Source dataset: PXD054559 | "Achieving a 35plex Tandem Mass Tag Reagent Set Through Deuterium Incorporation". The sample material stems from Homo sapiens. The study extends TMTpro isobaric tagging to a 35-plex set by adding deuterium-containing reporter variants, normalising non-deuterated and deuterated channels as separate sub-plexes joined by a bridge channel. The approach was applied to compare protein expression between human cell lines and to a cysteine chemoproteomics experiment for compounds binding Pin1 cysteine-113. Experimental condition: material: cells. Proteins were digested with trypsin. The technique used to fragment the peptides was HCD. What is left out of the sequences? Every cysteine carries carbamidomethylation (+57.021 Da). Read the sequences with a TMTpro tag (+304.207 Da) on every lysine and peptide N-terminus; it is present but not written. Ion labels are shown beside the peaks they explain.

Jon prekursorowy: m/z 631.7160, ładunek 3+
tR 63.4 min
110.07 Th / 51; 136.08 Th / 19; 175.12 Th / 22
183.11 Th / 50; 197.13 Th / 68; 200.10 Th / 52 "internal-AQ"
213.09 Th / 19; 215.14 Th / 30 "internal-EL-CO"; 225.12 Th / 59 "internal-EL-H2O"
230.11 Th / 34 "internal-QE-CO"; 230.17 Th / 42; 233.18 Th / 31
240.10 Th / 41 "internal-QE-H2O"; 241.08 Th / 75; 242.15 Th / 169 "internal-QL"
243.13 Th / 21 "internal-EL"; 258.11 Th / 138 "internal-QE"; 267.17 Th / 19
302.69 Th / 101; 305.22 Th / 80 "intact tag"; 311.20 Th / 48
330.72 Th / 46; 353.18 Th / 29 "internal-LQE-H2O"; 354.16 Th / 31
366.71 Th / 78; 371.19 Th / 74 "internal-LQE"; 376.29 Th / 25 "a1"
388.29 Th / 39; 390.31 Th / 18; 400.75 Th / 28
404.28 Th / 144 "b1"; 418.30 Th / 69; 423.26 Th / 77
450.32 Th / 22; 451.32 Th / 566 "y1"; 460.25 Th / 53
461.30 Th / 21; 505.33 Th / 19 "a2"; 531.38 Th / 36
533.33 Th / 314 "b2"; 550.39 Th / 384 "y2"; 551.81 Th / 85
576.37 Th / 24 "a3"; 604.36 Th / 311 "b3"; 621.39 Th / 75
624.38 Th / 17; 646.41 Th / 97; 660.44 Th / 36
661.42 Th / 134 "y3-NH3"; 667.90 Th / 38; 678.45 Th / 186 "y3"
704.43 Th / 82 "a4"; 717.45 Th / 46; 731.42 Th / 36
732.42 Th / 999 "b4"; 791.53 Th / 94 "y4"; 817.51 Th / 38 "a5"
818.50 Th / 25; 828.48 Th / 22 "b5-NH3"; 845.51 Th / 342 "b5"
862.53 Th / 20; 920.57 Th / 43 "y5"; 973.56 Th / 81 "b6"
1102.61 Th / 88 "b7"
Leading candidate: VEAQLQELQVK
Estimated confidence: 99%
Also possible: none in contention
Chemical formula: C72[13C]14H147N17[15N]4O25
Monoisotopic mass: 1892.1228 Da
Error: +1.8 ppm
Species: Homo sapiens